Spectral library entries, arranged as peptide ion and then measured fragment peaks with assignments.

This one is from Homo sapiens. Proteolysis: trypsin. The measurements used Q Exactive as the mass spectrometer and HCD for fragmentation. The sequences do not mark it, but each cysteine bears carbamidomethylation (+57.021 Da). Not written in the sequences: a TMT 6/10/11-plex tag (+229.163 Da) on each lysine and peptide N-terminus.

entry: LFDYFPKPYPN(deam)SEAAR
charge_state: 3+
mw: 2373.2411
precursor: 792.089
mz_values: [120.081, 136.076, 173.149, 175.119, 176.160, 178.185, 178.191, 230.170, 315.259, 317.193, 343.255, 376.277, 386.261, 477.323, 490.323, 515.535, 533.269, 578.374, 605.351, 646.341, 648.295, 671.402, 677.440, 685.401, 730.394, 738.839, 745.351, 756.848, 768.412, 803.932, 805.434, 815.458, 887.487, 915.484, 1005.464, 1067.528, 1110.072, 1112.332, 1304.656, 1305.651]
intensity_values: [211, 80, 69, 305, 73, 551, 1000, 932, 99, 102, 197, 159, 166, 98, 79, 68, 665, 79, 648, 118, 106, 125, 77, 383, 164, 277, 148, 244, 203, 94, 98, 76, 155, 174, 279, 89, 90, 84, 76, 78]
ann: ["immonium F", "immonium Y", null, "y1", null, null, null, "tag ion", "a1", "y3", "b1", null, null, null, "b2", null, "y5", null, "b3", null, "y6", null, null, "b7++", "y11++", null, "y7", null, "b4", "y12++", null, "b9++", "a5", "b5", "y9", null, null, null, null, null]
Posterior probability: 99%